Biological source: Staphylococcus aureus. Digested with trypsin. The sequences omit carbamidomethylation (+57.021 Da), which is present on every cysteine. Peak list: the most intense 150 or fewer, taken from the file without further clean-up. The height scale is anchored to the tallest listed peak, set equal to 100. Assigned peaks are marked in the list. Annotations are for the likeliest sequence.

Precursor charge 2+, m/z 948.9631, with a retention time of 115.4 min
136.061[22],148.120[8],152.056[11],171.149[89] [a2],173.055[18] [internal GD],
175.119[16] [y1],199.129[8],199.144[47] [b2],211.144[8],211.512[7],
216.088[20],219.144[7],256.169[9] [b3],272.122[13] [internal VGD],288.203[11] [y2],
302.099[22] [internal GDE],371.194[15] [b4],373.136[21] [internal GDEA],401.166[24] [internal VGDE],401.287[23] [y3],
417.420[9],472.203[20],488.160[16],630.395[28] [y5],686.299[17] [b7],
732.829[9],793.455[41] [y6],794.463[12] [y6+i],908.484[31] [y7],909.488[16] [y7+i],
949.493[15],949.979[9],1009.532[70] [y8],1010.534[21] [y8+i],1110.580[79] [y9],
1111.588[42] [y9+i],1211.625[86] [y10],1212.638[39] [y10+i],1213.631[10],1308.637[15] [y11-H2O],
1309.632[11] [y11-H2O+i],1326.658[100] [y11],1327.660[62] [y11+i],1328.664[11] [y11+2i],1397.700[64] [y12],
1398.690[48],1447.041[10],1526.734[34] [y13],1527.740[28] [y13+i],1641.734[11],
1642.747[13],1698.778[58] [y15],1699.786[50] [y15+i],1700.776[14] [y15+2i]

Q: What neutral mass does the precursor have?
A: First m/z − 1.00728, then × 2: 1895.912 Da.

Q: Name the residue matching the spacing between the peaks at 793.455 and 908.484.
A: Gap 115.029: aspartate (D), residue mass 115.027.

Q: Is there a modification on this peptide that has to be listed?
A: No modification to report.

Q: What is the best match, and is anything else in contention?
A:
1. VVGDEADTTTDYTQLLR [almost certain]

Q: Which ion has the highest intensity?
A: At m/z 1326.658: y11, corresponding to the last 11 residues (DTTTDYTQLLR), charge 1+.

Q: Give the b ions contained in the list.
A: b2, b3, b4 and b7.

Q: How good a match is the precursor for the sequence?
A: Theoretical m/z = 948.9629, thus error = +0.2 ppm.